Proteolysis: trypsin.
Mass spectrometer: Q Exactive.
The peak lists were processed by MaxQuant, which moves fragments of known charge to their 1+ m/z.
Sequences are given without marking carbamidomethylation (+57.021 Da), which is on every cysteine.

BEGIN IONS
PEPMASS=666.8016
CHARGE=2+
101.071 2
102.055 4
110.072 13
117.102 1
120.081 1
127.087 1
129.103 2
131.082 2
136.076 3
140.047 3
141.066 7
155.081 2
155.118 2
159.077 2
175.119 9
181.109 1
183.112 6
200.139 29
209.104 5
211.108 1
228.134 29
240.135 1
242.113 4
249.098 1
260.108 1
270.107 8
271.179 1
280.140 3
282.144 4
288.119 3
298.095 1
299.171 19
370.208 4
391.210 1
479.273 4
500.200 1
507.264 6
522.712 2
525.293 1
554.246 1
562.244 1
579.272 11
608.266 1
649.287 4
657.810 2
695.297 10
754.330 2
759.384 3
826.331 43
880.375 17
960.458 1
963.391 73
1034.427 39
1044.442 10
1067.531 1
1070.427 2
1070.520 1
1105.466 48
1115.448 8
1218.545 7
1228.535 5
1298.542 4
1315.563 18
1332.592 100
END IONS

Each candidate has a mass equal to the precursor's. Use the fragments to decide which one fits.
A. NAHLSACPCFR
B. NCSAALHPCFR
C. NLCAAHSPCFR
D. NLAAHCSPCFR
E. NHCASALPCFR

Answer: D, NLAAHCSPCFR. Matches among the b and y ions: 4 for A, 4 for B, 6 for C, 12 for D and 4 for E.

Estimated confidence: 0.99
Ions assigned: {"y1": 175.12, "y4": 579.27, "y6": 826.33, "y7": 963.39, "y8": 1034.43, "y9": 1105.47, "y10": 1218.55, "b2": 228.13, "b3": 299.17, "b4": 370.21, "b5": 507.26, "b7": 754.33, "y4-NH3": 562.24, "b2-NH3": 211.11, "b3-NH3": 282.14, "b6-H2O": 649.29, "a2": 200.14, "a3": 271.18, "a5": 479.27, "precursor": 1332.59, "int(AH-CO)": 181.11, "int(AH)": 209.10, "int(AAH)": 280.14, "int(HC)": 298.10, "imm. H": 110.07, "imm. F": 120.08}